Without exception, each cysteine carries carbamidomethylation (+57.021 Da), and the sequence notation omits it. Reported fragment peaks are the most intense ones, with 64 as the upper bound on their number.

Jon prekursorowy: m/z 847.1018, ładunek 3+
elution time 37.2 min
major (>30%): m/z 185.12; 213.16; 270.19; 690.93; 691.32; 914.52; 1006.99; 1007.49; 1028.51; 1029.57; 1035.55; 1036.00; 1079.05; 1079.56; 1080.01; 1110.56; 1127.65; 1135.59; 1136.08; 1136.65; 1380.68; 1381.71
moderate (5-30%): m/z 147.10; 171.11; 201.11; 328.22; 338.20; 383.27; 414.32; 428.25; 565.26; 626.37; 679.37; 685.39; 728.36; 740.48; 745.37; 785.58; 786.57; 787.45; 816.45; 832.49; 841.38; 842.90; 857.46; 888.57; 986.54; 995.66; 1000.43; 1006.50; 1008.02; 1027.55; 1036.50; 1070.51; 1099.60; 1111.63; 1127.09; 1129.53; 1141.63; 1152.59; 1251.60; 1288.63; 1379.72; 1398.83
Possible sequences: {"GLVISGPGPTKEDFINGNYLEYR": "99%"}
Mods: none
Calculated mass: 2538.2755 Da
Mass error: +3.2 ppm
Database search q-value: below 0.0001
Protein's organism: Nitrosopumilus maritimus
Precursor neutral mass: 2538.284 Da
Order not shown by the fragments: G1-L2, P7-D13, N18-E21, Y22-R23
Labelled peaks: {"338.20": "y2", "857.46": "y6", "914.52": "y7", "1028.51": "y8", "1141.63": "y9", "1288.63": "y10", "1006.99": "y17^2", "1035.55": "y18^2", "1079.05": "y19^2", "1135.59": "y20^2", "171.11": "b2", "270.19": "b3", "383.27": "b4", "1251.60": "b13", "626.37": "b13^2", "1398.83": "b14", "690.93": "y18^3 or b14-H2O^2", "841.38": "p-H2O^3", "1029.57": "y8+i"}

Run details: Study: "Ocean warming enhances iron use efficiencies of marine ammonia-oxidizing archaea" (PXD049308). This sample is of Nitrosopumilus maritimus SCM1 origin. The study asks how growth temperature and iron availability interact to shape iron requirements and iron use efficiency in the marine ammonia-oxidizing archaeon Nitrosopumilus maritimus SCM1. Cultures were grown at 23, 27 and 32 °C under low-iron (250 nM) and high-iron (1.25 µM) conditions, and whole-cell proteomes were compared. Sample conditions: strain: SCM1; material: whole cells; medium: trace metal clean medium with 1 mM ammonia. Cleaved with trypsin. The instrument in this experiment was Orbitrap Fusion. Fragments were measured at unit resolution, so match them within 0.5 m/z.